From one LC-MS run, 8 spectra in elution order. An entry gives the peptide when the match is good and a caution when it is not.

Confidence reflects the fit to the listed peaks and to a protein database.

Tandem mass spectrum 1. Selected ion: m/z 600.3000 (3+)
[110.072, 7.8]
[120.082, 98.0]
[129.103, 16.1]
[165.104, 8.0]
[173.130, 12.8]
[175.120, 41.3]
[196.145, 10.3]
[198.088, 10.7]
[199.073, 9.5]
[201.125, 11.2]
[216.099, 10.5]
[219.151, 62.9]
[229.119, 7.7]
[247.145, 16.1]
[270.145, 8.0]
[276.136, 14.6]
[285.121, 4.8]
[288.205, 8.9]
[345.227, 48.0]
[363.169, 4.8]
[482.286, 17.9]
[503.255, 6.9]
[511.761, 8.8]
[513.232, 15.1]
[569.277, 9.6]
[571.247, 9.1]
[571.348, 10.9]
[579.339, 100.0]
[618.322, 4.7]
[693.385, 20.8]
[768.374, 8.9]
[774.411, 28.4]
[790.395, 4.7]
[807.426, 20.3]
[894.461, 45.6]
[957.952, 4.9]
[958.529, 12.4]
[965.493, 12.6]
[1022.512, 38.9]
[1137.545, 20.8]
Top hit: VFQSSLDGASNNPHGLR (confidence 99%)
Order not fixed by the main ion series: V1-F2, Q3-L6
Fragment ions:
ion	m/z
immonium H	110.072
immonium F	120.082
internal-SL-CO	173.130
y1	175.120
internal-QS-H2O	198.088
internal-SL	201.125
internal-QS	216.099
a2	219.151
internal-LD	229.119
b2	247.145
internal-FQ	276.136
y2	288.205
y3	345.227
internal-FQS	363.169
y4	482.286
y10-NH3++	503.255
y10++	511.761
y11++	569.277
y5	579.339
y6	693.385
y15-NH3++	768.374
y7-NH3	790.395
y7	807.426
y8	894.461
y9	965.493
y10	1022.512
y11	1137.545

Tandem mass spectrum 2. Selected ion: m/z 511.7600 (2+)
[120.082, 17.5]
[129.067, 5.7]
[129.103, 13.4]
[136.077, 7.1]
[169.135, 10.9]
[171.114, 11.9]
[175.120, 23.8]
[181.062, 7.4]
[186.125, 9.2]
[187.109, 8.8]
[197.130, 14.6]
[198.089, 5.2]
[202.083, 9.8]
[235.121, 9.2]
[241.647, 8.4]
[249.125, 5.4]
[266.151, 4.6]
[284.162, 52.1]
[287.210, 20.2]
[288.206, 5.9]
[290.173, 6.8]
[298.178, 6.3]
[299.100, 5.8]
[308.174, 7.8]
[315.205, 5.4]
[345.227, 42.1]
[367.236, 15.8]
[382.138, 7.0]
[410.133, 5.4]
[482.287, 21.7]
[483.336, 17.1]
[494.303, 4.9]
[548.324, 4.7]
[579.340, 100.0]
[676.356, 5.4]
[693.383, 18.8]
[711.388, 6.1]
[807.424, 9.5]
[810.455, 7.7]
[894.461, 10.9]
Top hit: GASNNPHGLR (confidence 99%)
Order not fixed by the main ion series: G1-A2
Fragment ions:
ion	m/z
b2	129.067
internal-GL	171.114
y1	175.120
b3-H2O	198.089
internal-SN	202.083
internal-PH	235.121
y2	288.206
y5++	290.173
internal-HGL	308.174
y3	345.227
y4	482.287
y5	579.340
y6-NH3	676.356
y6	693.383
y7	807.424
y8	894.461

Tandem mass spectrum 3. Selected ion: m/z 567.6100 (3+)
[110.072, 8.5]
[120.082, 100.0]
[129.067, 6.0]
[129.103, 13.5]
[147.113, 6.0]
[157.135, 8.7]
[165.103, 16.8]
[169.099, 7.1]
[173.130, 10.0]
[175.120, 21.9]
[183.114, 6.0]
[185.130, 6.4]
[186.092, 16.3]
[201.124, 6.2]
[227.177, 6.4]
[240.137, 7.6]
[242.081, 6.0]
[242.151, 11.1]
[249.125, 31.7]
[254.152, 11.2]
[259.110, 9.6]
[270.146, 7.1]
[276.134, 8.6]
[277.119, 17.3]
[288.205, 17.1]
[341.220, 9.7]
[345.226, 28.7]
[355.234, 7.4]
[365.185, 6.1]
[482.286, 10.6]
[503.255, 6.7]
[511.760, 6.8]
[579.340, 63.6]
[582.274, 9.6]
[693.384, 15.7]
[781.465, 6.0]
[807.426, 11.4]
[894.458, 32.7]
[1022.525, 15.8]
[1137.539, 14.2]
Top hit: FQSSLDGASNNPHGLR selected as M+1 (confidence 70%); FQ[Deamidated]SSLDGASNNPHGLR (confidence 15%)
A deamidated peptide is hard to tell from a heavier isotope of the unmodified one.
Fragment ions, assuming the first:
ion	m/z
immonium H	110.072
immonium F	120.082
internal-GA	129.067
internal-SL-CO	173.130
y1	175.120
internal-SL-H2O	183.114
internal-SL	201.124
b2-NH3	259.110
b2	276.134
y2	288.205
y3	345.226
y4	482.286
y10++	511.760
y5	579.340
y6	693.384
y7	807.426
y8	894.458
y10	1022.525
y11	1137.539

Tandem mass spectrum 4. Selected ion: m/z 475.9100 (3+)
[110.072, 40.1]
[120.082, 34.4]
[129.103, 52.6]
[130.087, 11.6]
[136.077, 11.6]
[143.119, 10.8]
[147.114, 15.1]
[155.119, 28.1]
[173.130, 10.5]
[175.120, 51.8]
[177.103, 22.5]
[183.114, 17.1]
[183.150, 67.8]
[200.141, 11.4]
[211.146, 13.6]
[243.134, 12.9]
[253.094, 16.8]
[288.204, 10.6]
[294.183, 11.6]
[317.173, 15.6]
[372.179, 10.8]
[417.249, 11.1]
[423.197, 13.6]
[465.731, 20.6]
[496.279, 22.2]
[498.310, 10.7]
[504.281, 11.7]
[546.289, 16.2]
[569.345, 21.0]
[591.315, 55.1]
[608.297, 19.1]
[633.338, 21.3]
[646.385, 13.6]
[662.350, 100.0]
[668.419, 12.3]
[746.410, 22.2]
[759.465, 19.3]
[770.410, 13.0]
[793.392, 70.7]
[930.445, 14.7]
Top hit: PLGLDHMASSIER (confidence 90%)
Order not fixed by the main ion series: P1-L2, G3-D5, I11-E12
Fragment ions:
ion	m/z
immonium H	110.072
y1	175.120
a2	183.150
b2	211.146
internal-IE	243.134
internal-DH	253.094
b6++	317.173
y3	417.249
y8++	465.731
b5	496.279
y4	504.281
y5	591.315
y11++	608.297
b6	633.338
y6	662.350
y7	793.392
y8	930.445

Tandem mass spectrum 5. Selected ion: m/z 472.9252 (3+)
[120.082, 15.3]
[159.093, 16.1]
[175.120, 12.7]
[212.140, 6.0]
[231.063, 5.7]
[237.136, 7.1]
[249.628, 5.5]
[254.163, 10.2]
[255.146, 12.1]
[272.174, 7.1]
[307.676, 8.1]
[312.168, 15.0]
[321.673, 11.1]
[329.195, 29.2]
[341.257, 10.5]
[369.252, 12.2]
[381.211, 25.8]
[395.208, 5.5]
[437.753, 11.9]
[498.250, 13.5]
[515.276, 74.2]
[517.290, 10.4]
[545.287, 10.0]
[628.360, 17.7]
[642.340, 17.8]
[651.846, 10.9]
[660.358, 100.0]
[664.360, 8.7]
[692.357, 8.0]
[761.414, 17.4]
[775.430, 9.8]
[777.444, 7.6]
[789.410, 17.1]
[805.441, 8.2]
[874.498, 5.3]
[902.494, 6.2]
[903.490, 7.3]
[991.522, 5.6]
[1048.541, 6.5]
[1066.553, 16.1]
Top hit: PPRYQFLWGPR (confidence 99%)
Order not fixed by the main ion series: P2-R3
Fragment ions:
ion	m/z
immonium F	120.082
immonium W	159.093
y1	175.120
y4-NH3++	249.628
y2-H2O	254.163
y2-NH3	255.146
y2	272.174
y3-NH3	312.168
b5++	321.673
y3	329.195
b6++	395.208
y4-NH3	498.250
y4	515.276
internal-PRYQ	545.287
y5	628.360
b5	642.340
y10-NH3++	651.846
y10++	660.358
internal-PRYQF	692.357
a6	761.414
y6	775.430
b6	789.410
internal-PRYQFL	805.441
a7	874.498
b7	902.494
y7	903.490
y8	1066.553

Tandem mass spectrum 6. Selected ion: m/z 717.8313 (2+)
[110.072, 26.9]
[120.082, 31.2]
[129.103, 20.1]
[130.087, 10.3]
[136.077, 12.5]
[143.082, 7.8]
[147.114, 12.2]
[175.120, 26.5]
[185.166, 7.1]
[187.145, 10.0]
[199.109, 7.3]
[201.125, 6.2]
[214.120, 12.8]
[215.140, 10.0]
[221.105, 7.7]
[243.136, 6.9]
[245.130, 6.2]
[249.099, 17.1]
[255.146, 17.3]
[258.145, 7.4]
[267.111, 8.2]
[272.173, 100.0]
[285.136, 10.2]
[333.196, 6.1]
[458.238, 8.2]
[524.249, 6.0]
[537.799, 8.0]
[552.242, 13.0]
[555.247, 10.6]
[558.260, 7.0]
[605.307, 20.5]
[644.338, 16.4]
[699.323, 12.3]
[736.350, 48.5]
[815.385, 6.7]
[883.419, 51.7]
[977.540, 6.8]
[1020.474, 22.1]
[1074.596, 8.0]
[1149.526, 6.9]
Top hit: DGIEHFMFGEPR (confidence 99%)
Order not fixed by the main ion series: D1-I3, G9-E10
Fragment ions:
ion	m/z
immonium H	110.072
immonium F	120.082
y1	175.120
internal-IE-CO	215.140
internal-IE	243.136
internal-EH-H2O	249.099
y2-NH3	255.146
a3	258.145
internal-EH	267.111
y2	272.173
internal-HF	285.136
y4	458.238
a5	524.249
b5	552.242
y5	605.307
y6	736.350
y7	883.419
y8	1020.474
y9	1149.526

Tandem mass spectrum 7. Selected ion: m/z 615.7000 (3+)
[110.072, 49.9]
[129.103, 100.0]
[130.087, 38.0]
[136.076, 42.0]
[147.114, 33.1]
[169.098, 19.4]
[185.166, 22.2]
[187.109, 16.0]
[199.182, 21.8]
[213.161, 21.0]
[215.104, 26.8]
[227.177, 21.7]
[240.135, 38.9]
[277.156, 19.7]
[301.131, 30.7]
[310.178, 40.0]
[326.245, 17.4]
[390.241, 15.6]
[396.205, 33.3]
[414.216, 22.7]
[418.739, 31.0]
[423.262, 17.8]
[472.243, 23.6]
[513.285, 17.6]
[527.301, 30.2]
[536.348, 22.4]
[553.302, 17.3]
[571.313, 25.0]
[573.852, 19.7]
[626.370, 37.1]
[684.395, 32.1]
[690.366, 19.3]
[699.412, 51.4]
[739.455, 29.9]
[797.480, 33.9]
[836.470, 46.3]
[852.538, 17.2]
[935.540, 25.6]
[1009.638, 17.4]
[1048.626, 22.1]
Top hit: VDEKVIILVHYLLYK (confidence 90%)
Order not fixed by the main ion series: V1-D2, E3-K4
Fragment ions:
ion	m/z
immonium H	110.072
y1-H2O	129.103
y1-NH3	130.087
immonium Y	136.076
y1	147.114
internal-VI-CO	185.166
a2	187.109
internal-II-CO	199.182
internal-VI	213.161
b2	215.104
internal-II	227.177
b5-H2O++	277.156
internal-HY	301.131
y2	310.178
internal-VII	326.245
b7-H2O++	390.241
internal-HYL	414.216
y6++	418.739
y3	423.262
b4	472.243
internal-LVHY	513.285
internal-HYLL	527.301
y4	536.348
b5-H2O	553.302
b5	571.313
b10++	573.852
b6	684.395
y5	699.412
b7	797.480
y6	836.470
y7	935.540
b9	1009.638
y8	1048.626

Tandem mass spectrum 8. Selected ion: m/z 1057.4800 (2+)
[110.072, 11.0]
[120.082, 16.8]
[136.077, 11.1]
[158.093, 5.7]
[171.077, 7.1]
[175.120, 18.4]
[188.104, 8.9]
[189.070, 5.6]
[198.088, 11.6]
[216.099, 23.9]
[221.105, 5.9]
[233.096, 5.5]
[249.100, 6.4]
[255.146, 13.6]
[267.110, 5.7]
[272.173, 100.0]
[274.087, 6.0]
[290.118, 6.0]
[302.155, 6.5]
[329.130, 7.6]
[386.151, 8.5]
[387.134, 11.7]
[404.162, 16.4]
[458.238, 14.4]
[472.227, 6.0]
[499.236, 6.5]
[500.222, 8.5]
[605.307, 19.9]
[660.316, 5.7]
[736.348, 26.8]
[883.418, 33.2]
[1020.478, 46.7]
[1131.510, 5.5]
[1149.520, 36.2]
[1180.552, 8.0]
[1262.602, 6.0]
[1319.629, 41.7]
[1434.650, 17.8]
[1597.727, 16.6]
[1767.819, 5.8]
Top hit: NTMGLYDGIEHFMFGEPR (confidence 99%)
Order not fixed by the main ion series: N1-T2, G15-E16
Fragment ions:
ion	m/z
immonium H	110.072
immonium F	120.082
immonium Y	136.077
y1-NH3	158.093
y1	175.120
a2	188.104
internal-MG	189.070
b2-H2O	198.088
b2	216.099
internal-TM	233.096
internal-EH-H2O	249.100
y2-NH3	255.146
internal-EH	267.110
y2	272.173
internal-TMG	290.118
internal-MGL	302.155
b3-H2O	329.130
b4-H2O	386.151
b4-NH3	387.134
b4	404.162
y4	458.238
b5-H2O	499.236
b5-NH3	500.222
y5	605.307
y11++	660.316
y6	736.348
y7	883.418
y8	1020.478
y9-H2O	1131.510
y9	1149.520
y10	1262.602
y11	1319.629
y12	1434.650
y13	1597.727
y15	1767.819

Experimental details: Species of origin: Homo sapiens. Method used for fragmentation: HCD.